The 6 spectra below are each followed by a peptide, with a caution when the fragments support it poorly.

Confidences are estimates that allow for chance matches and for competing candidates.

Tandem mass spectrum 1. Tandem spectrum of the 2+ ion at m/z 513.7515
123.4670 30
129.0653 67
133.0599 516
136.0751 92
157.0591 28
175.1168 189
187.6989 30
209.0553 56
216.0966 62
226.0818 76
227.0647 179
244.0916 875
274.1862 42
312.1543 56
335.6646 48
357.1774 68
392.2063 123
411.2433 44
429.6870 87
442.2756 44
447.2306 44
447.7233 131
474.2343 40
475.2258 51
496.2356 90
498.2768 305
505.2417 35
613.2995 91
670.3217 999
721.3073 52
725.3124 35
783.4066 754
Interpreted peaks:
  175.1168 y1
  216.0966 a2
  226.0818 b2-18
  227.0647 b2-17
  244.0916 b2
  274.1862 y2
  335.6646 y6^2
  357.1774 b3
  392.2063 y7^2
  411.2433 y3
  447.2306 y8-18^2
  447.7233 y8-17^2
  498.2768 y4
  505.2417 precursor-17^2
  613.2995 y5
  670.3217 y6
  783.4066 y7
Sequence: DQLGDSHVR 99%
Explained intensity: 76%
Cleavages seen: 7 of 8
Species: Caenorhabditis elegans
Termini: one end was not made by the enzyme

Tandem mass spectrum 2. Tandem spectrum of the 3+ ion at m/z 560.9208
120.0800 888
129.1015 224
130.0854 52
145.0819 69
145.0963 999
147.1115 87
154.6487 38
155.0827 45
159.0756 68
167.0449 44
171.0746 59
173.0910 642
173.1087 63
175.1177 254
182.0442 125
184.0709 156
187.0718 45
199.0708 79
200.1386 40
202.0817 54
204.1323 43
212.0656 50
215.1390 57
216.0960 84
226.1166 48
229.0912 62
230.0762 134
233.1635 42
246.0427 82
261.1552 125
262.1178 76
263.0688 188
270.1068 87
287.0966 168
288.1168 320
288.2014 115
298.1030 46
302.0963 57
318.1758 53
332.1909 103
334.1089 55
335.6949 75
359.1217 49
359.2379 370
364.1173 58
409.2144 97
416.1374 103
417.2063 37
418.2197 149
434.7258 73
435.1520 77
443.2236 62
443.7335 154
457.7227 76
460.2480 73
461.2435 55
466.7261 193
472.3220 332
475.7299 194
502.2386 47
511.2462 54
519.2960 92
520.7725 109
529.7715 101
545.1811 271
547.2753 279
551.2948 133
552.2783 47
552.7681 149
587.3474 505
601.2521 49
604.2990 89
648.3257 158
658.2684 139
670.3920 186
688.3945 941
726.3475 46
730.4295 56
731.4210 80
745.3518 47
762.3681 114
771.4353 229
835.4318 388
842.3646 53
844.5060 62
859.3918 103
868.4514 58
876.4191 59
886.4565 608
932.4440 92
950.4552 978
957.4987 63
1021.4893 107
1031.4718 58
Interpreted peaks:
  120.0800 Imm-F
  129.1015 y1-18
  130.0854 y1-17
  147.1115 y1
  202.0817 a2
  212.0656 b2-18
  230.0762 b2
  261.1552 y2
  332.1909 y3
  416.1374 b3
  443.2236 y4-17
  460.2480 y4
  545.1811 b4
  547.2753 y5
  648.3257 y6
  658.2684 b5
  726.3475 y12^2
  745.3518 y7-17
  762.3681 y7
  859.3918 y8-17
  876.4191 y8
Sequence: NDE(+57.02)ELFNNTSQANK 30%; or ND(+57.02)EELFNNTSQANK 15%; or NDEE(+57.02)LFNNTSQANK 15%; or (+57.02)-NDEELFNNTSQANK 10%
The doubt is over which residue is modified.

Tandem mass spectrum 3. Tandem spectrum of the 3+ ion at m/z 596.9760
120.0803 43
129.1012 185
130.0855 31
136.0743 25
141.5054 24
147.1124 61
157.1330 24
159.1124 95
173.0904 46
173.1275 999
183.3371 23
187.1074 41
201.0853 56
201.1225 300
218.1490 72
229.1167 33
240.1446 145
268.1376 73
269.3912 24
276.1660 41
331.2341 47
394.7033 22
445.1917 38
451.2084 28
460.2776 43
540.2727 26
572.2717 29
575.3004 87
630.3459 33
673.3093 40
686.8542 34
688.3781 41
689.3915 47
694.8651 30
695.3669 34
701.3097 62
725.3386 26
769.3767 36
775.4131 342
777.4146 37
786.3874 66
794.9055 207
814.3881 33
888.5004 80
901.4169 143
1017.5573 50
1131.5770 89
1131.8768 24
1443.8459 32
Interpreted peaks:
  129.1012 y1-18
  130.0855 y1-17
  147.1124 y1
  173.0904 internal AE-28
  173.1275 a2
  201.0853 internal AE
  201.1225 b2
  218.1490 y2
  229.1167 internal LD
  331.2341 y3
  445.1917 internal SLDE
  451.2084 b8^2
  460.2776 y4
  575.3004 y5
  630.3459 y11^2
  688.3781 y6
  694.8651 y12^2
  695.3669 y12^2 iso1
  775.4131 y7
  786.3874 b14^2
  794.9055 y14^2
  888.5004 y8
  901.4169 b8
  1017.5573 y9
  1131.5770 y10
Sequence: SLAEEKNEISLDELAK 99%
Explained intensity: 76%
Cleavages seen: 13 of 15
Species: Caenorhabditis elegans
Termini: one end was not made by the enzyme

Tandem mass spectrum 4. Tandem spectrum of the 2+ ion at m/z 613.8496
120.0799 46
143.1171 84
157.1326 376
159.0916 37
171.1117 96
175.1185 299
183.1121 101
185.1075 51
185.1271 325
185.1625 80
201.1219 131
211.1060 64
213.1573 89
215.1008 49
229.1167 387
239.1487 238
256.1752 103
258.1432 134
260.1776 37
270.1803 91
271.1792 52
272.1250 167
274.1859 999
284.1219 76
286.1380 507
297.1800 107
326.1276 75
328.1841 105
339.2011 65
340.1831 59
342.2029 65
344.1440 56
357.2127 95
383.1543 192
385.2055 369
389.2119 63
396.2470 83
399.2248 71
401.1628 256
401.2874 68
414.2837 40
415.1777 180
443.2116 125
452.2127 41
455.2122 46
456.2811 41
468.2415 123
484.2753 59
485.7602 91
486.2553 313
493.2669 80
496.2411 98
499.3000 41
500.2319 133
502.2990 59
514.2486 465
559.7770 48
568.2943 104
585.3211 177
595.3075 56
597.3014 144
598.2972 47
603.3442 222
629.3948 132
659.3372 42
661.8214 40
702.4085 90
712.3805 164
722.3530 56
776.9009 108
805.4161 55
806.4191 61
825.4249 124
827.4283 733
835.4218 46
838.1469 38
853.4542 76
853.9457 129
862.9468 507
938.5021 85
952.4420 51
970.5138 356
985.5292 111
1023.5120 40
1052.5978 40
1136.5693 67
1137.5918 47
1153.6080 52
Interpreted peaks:
  175.1185 y1
  239.1487 b2-17
  256.1752 b2
  271.1792 y2-17
  401.2874 y3
  485.7602 y8^2
  597.3014 b5
  629.3948 y5
  825.4249 b7
  938.5021 b8
  970.5138 y8
Sequence: VRPEDVELIR selected as M+1 40%

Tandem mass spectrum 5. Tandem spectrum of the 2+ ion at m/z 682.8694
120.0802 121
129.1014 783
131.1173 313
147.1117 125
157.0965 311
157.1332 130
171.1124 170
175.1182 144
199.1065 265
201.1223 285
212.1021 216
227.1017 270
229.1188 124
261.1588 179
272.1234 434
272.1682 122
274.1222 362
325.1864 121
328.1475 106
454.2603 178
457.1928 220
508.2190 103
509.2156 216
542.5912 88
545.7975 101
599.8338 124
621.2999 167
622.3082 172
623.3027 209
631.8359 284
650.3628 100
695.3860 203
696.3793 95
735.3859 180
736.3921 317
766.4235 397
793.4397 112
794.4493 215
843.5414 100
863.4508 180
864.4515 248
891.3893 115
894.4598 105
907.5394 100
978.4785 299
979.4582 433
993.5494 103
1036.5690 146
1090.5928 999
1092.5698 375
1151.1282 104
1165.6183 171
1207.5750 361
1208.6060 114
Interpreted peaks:
  120.0802 Imm-F
  175.1182 y1
  272.1682 y2
  274.1222 b2
  325.1864 internal PNI
  545.7975 y9^2
  695.3860 y5
  766.4235 y6
  979.4582 b8
  993.5494 y8
  1090.5928 y9
  1092.5698 b9
Sequence: IC(+57.02)PNIAYFLPR selected as M+1 90%
Explained intensity: 29%
Cleavages seen: 7 of 10
Species: Caenorhabditis elegans

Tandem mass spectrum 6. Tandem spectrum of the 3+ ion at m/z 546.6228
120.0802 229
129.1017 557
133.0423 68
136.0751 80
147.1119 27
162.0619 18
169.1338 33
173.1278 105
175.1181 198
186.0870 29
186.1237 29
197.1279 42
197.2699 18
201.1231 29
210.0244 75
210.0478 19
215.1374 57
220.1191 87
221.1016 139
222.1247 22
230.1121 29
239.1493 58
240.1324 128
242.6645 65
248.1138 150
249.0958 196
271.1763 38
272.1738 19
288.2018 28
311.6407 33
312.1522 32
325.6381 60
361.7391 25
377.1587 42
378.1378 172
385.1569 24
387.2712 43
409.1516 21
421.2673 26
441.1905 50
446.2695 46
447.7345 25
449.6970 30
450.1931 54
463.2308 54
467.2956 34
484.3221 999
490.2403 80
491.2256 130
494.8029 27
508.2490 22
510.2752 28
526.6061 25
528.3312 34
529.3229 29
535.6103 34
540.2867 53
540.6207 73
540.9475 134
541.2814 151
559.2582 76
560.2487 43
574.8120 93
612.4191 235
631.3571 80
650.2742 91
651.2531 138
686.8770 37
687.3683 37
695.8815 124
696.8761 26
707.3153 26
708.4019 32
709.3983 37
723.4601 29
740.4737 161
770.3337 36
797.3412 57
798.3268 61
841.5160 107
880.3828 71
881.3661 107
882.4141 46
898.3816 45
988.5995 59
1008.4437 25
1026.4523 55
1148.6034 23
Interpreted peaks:
  120.0802 Imm-F
  133.0423 Imm-C(cam)
  169.1338 internal PV-28
  175.1181 y1
  197.1279 internal PV
  230.1121 internal TQ
  242.6645 y4^2
  248.1138 b2-18
  249.0958 b2-17
  271.1763 y2-17
  288.2018 y2
  325.6381 b5^2
  377.1587 b3
  385.1569 internal E(-18.01)IC(+57.02)
  387.2712 y3
  409.1516 internal C(+57.02)FT
  421.2673 y7^2
  441.1905 b7-17^2
  449.6970 b7^2
  467.2956 y4-17
  484.3221 y4
  490.2403 b4
  494.8029 y8^2
  540.6207 precursor-18^3
  540.9475 precursor-17^3
  541.2814 precursor-17^3 iso1
  574.8120 y9^2
  612.4191 y5
  631.3571 y10^2
  650.2742 b5
  686.8770 y11^2
  723.4601 y6-17
  740.4737 y6
  797.3412 b6
  841.5160 y7
  880.3828 b7-18
  881.3661 b7-17
  898.3816 b7
  988.5995 y8
  1008.4437 b8-18
  1026.4523 b8
  1148.6034 y9
Sequence: QHE(-18.01)IC(+57.02)FTQKPVLR 85%
Explained intensity: 58%
Cleavages seen: 11 of 12
Species: Caenorhabditis elegans

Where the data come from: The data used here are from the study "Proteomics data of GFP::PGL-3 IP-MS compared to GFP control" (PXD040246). The sample originates from Caenorhabditis elegans. The sample: material: embryos; treatment: heat stress (26 °C); extract: GFP-Trap immunoprecipitation. Digestion was done with trypsin. Fragmentation by HCD; spectra measured on Orbitrap Exploris 480.